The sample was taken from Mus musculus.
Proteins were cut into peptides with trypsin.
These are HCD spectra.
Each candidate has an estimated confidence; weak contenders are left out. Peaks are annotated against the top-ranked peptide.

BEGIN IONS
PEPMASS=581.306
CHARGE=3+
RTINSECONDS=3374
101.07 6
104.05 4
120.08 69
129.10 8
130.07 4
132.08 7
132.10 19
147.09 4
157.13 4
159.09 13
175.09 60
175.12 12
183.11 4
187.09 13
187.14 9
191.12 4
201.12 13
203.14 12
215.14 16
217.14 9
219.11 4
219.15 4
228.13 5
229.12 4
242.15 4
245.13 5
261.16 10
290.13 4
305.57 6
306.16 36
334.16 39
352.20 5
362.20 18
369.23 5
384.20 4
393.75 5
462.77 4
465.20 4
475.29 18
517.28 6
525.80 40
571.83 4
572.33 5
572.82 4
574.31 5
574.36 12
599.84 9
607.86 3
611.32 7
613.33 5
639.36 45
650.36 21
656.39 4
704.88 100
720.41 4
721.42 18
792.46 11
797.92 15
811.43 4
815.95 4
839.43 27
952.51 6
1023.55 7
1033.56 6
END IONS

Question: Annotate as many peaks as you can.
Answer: 175.12 (y1) | 369.23 (y3) | 650.36 (y6) | 525.80 (y9^2) | 639.36 (y11^2) | 704.88 (y12^2) | 797.92 (y13^2) | 334.16 (b2) | 465.20 (b3) | 352.20 (y3-NH3) | 1033.56 (y9-NH3) | 517.28 (y9-NH3^2) | 574.31 (y10-NH3^2) | 306.16 (a2) | 217.14 (int. ML-CO) | 228.13 (int. LN) | 245.13 (int. ML) | 104.05 (immonium M) | 120.08 (immonium F) | 159.09 (immonium W)

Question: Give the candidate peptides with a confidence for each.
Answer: FWMLNPFRPPSPPR
How sure: firm

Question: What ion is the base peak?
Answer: The annotation at m/z 704.88 is y12^2, which stands for the last 12 residues (MLNPFRPPSPPR), charge 2+.

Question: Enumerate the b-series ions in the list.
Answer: b2 and b3.

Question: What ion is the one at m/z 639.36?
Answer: m/z 639.36 is due to y11^2, that is, the last 11 residues (LNPFRPPSPPR), charge 2+.

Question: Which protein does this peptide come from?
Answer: Proteoglycan 4 (Prg4, Q9JM99), residues 819 to 832.